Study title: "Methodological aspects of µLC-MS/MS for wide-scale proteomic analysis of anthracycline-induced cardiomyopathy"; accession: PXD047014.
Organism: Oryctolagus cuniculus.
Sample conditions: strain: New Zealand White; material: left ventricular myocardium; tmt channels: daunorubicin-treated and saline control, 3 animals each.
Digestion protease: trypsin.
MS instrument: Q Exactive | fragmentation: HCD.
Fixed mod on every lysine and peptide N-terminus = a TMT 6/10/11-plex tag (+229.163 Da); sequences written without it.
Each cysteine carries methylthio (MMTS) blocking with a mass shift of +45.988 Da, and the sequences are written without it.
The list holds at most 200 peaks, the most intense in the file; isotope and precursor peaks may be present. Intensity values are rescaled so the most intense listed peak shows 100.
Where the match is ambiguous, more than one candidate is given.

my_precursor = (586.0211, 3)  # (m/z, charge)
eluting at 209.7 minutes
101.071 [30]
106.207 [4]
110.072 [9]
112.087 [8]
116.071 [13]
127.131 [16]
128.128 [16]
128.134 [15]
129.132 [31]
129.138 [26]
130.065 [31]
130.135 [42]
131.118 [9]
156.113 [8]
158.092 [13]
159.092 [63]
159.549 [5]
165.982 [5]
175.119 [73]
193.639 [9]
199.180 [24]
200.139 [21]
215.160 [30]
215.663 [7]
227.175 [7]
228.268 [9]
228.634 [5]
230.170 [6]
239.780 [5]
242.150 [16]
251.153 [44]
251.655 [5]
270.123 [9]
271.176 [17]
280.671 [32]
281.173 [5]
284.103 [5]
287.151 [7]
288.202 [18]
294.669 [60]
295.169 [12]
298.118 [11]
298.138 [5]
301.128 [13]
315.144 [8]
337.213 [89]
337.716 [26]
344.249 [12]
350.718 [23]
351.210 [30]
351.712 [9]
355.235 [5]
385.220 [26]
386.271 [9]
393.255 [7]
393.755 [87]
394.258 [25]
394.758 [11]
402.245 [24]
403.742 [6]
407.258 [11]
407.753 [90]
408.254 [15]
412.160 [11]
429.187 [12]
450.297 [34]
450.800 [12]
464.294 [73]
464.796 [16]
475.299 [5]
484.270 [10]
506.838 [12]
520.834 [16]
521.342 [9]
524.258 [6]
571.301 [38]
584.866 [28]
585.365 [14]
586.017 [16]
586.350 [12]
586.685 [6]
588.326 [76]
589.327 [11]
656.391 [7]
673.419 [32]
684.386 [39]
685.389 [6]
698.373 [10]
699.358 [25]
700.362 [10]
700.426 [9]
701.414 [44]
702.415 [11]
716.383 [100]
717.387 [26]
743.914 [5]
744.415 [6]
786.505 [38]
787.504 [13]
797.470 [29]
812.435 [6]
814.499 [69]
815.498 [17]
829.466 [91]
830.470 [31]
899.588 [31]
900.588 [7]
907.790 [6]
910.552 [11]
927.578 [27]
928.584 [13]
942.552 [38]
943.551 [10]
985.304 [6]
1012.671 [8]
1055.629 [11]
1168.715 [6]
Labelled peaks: {"716.383": "y_5", "829.466": "y_6", "407.753": "b_5^2", "588.326": "b_3", "464.294": "b_6^2", "175.119": "y_1", "814.499": "b_5", "159.092": "imm(W)", "294.669": "b_3^2", "701.414": "b_4", "251.153": "b_2^2", "130.135": "tag reporter", "684.386": "b_4-NH3", "786.505": "a_5", "942.552": "y_7", "571.301": "b_3-NH3", "673.419": "a_4", "830.470": "y_6 iso1", "899.588": "a_6", "129.132": "tag reporter", "351.210": "b_4^2", "101.071": "imm(Q)", "797.470": "b_5-NH3", "927.578": "b_6", "717.387": "y_5 iso1", "129.138": "tag reporter", "385.220": "y_3-NH3", "699.358": "y_5-NH3", "199.180": "internal LL-CO", "402.245": "y_3", "288.202": "y_2", "815.498": "b_5 iso1", "271.176": "y_2-NH3", "128.128": "tag reporter", "242.150": "b_2-H2O^2", "520.834": "b_7^2", "464.796": "b_6^2 iso1", "586.017": "precursor^3", "127.131": "tag reporter", "408.254": "b_5^2 iso1", "128.134": "tag reporter", "787.504": "a_5 iso1", "301.128": "internal WN", "928.584": "b_6 iso1", "158.092": "y_1-NH3", "586.350": "precursor^3 iso1", "429.187": "internal QWN", "295.169": "b_3^2 iso1", "702.415": "b_4 iso1", "1055.629": "y_8", "589.327": "b_3 iso1", "910.552": "b_6-NH3", "943.551": "y_7 iso1", "484.270": "b_2-NH3", "700.362": "y_5-NH3 iso1", "351.712": "b_4^2 iso1", "386.271": "b_1", "193.639": "b_1^2", "315.144": "internal QW", "112.087": "imm(R-NH3)", "287.151": "internal QW-CO", "900.588": "a_6 iso1", "227.175": "internal LL", "812.435": "y_6-NH3", "685.389": "b_4-NH3 iso1", "230.170": "cleaved tag", "1168.715": "b_8", "586.685": "precursor^3 iso2", "251.655": "b_2^2 iso1", "355.235": "internal IIQ"}
Top candidate: RDSLLIIQWNIR, 99%
Mods: only the fixed ones; Calculated mass: 1755.0358 Da; Cleavages seen: 11 of 11; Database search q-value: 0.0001; Order not shown by the fragments: none